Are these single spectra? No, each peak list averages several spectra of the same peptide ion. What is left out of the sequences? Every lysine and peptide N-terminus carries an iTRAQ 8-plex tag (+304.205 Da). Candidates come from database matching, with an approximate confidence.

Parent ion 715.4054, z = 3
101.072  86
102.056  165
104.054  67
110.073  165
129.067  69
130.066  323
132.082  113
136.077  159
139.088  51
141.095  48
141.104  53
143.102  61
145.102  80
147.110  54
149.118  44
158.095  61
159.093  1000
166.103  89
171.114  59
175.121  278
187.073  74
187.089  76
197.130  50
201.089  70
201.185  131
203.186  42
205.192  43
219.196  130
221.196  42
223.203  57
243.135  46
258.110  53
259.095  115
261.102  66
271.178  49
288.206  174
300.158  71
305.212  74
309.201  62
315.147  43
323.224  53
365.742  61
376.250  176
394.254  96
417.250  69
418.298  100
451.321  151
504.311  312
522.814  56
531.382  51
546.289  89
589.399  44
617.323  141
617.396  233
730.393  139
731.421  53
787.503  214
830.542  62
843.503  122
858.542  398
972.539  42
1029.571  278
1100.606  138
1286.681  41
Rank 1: AQLLGAWAGELLAEELR, 99%
Modifications: only the fixed ones | Elemental formula: C90[13C]7H158N25[15N]O28 | Theoretical neutral mass: 2143.1944 Da | Backbone bonds with an ion: 15 of 16 | Source protein: tRNA modification GTPase MnmE (mnmE, P25522) | Residues: 408-424 | Taxon: Escherichia coli
Fragment matches: Imm-Q at 101.072, Imm-E at 102.056, GA internal at 129.067, y1-NH3 at 158.095, Imm-W at 159.093, LG internal at 171.114, y1 at 175.121, GE internal at 187.073, AE internal at 201.089, EL internal at 243.135, AGE internal at 258.110, EE internal at 259.095, y2-NH3 at 271.178, y2 at 288.206, y5-H2O++ at 300.158, cleaved tag at 305.212, GAW internal at 315.147, b1 at 376.250, y3 at 417.250, b2 at 504.311, y4 at 546.289, a3 at 589.399, y5 at 617.323, b3 at 617.396, y6 at 730.393, b5 at 787.503, a6 at 830.542, y7 at 843.503, b6 at 858.542, y8 at 972.539, y9 at 1029.571, y10 at 1100.606, y11 at 1286.681

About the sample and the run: The sample material stems from Escherichia coli. Precursors were fragmented using HCD.